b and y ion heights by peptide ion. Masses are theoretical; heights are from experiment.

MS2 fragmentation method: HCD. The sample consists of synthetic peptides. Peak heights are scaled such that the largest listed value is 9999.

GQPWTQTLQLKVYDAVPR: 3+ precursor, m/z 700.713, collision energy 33
mz 175.119 intens 4653 "y1"
mz 186.087 intens 4926 "b2"
mz 186.124 intens 908 "y3++"
mz 272.172 intens 2027 "y2"
mz 283.140 intens 434 "b3"
mz 442.277 intens 4738 "y4"
mz 474.269 intens 802 "y8++"
mz 557.304 intens 2040 "y5"
mz 651.382 intens 567 "y11++"
mz 701.906 intens 1708 "y12++"
mz 720.367 intens 5898 "y6"
mz 765.936 intens 2037 "y13++"
mz 816.459 intens 9999 "y14++"
mz 819.436 intens 4323 "y7"
mz 909.499 intens 3833 "y15++"
mz 947.531 intens 3091 "y8"
mz 958.025 intens 6025 "y16++"
mz 1188.674 intens 2749 "y10"

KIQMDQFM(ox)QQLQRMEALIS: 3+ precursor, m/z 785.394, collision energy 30
mz 106.050 intens 854 "y1"
mz 219.134 intens 3762 "y2"
mz 242.186 intens 584 "b2"
mz 370.245 intens 510 "b3"
mz 446.223 intens 843 "b7++"
mz 501.285 intens 235 "b4"
mz 519.741 intens 217 "b8++"
mz 616.312 intens 1155 "b5"
mz 647.800 intens 719 "b10++"
mz 704.342 intens 489 "b11++"
mz 732.371 intens 668 "y12++"
mz 744.371 intens 556 "b6"
mz 768.371 intens 411 "b12++"
mz 846.421 intens 1329 "b13++"
mz 891.439 intens 600 "b7"
mz 911.942 intens 1053 "b14++"
mz 976.463 intens 3662 "b15++"
mz 1011.982 intens 9989 "b16++"
mz 1068.524 intens 9999 "b17++"
mz 1125.066 intens 430 "b18++"

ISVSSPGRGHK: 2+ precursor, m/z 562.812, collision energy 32
mz 147.113 intens 2678 "y1"
mz 201.123 intens 4182 "b2"
mz 413.220 intens 2536 "y8++"
mz 462.754 intens 2235 "y9++"
mz 506.270 intens 6118 "y10++"
mz 554.316 intens 2383 "y5"
mz 651.369 intens 6020 "y6"
mz 738.401 intens 4062 "y7"
mz 825.433 intens 9999 "y8"
mz 924.501 intens 2656 "y9"
mz 1011.533 intens 1743 "y10"